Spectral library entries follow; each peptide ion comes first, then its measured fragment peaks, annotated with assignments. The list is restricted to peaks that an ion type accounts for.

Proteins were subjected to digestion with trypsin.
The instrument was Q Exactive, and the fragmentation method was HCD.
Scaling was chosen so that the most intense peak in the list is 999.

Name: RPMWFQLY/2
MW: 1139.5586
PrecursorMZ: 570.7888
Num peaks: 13
182.081 456 y1
254.163 122 b2
286.147 141 b4++
295.168 72 y2
385.201 262 b3
690.360 566 a5
700.336 120 b5-H2O
718.352 955 b5
818.416 848 a6
829.388 161 b6-NH3
846.409 999 b6
931.501 535 a7
959.488 71 b7
Match probability: 0.98